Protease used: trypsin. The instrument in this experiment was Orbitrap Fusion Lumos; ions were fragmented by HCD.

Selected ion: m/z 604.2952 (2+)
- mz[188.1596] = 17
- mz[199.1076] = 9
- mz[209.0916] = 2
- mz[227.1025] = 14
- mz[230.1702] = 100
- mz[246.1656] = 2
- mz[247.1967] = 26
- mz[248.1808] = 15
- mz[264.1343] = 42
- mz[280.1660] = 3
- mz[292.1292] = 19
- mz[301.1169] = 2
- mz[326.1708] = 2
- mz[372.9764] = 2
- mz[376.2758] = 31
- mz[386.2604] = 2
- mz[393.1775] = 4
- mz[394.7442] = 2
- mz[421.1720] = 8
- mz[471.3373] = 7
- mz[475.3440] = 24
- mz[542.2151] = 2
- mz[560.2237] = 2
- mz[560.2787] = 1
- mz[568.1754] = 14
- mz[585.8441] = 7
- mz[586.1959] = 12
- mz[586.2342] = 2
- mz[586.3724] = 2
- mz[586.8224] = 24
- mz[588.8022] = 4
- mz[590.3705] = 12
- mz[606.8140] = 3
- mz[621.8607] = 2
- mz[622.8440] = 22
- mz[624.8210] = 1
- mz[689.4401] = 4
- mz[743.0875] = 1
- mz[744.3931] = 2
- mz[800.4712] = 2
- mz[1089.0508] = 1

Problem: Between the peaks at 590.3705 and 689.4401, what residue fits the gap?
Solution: gap=99.0696; residue=valine (V); residue mass=99.0684

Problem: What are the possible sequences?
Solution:
- [Acetyl]-PDS[Phospho]PVDVK[TMT6plex] - 0.99

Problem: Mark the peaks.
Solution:
cleaved tag	230.1702
y(1)	376.2758
y(2)	475.3440
a(2)	227.1025
y(3)	590.3705
b(4)-H3PO4	421.1720
y(4)	689.4401